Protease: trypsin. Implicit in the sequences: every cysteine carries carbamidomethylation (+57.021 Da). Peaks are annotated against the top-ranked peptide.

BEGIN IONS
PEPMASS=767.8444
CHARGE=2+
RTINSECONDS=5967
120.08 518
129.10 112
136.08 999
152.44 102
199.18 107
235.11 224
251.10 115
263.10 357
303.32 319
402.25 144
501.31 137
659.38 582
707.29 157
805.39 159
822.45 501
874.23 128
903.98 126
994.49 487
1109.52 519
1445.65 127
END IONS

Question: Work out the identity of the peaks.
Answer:
- y3 +LNR, 402.25
- y4 +V, 501.31
- y6 +GT, 659.38
- y7 +Y, 822.45
- y9 +GD, 994.49
- y10 +D, 1109.52
- b2 +FD, 263.10
- a2, 235.11
- immonium F, 120.08
- immonium Y, 136.08

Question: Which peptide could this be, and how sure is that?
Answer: FDYDGDYGTVLNR (high)

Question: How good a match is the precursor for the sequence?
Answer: m/z (calc) = 767.8441; error = +0.4 ppm.

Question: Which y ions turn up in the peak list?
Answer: y3, y4, y6, y7, y9 and y10.